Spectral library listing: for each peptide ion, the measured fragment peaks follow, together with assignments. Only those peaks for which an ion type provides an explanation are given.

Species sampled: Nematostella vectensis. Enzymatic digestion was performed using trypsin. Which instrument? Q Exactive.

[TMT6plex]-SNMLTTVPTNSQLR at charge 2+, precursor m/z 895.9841
175.118 71 y1+
230.169 100 intact tag
317.201 20 b1+
431.243 30 b2+
534.289 25 a3+
562.283 36 b3+
675.367 32 b4+
776.415 20 b5+
798.407 15 y7-NH3+
815.434 62 y7+
859.451 24 b6-H2O+
914.501 14 y8+
958.518 23 b7-H2O+
976.529 40 b7+
1015.549 24 y9+
1116.596 38 y10+
1229.681 29 y11+
Confidence in the match: 99%

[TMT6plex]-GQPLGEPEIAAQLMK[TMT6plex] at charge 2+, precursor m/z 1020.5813
183.149 9 int(PL-CO)
211.143 7 int(PL)
227.102 10 int(EP)
230.169 100 intact tag
287.191 22 b1+
376.275 64 y1+
387.254 26 a2+
397.207 7 int(PLGE)
415.249 57 b2+
507.315 18 y2+
620.398 10 y3+
625.386 13 b4+
682.405 13 b5+
748.457 8 y4+
783.454 13 a6+
811.449 37 b6+
819.492 10 y5+
890.529 9 y6+
1037.543 7 b8+
1203.642 7 b10-H2O+
1229.708 22 y9+
Confidence in the match: 99%

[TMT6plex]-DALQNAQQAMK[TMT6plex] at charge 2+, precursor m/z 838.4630
101.071 7 imm Q
230.169 100 intact tag
345.195 71 b1+
376.274 66 y1+
388.238 27 a2+
416.232 71 b2+
501.321 19 a3+
507.314 44 y2+
529.316 60 b3+
578.351 43 y3+
629.379 11 a4+
657.374 51 b4+
689.382 9 y4-NH3+
706.408 31 y4+
743.422 8 a5+
771.416 43 b5+
817.440 9 y5-NH3+
829.455 12 precursor-H2O++
834.466 23 y5+
842.453 27 b6+
905.503 25 y6+
970.511 26 b7+
1019.545 31 y7+
1098.569 23 b8+
1130.577 9 y8-NH3+
1147.604 22 y8+
1169.606 20 b9+
1260.687 11 y9+
1300.645 10 b10+
1331.724 15 y10+
Confidence in the match: 99%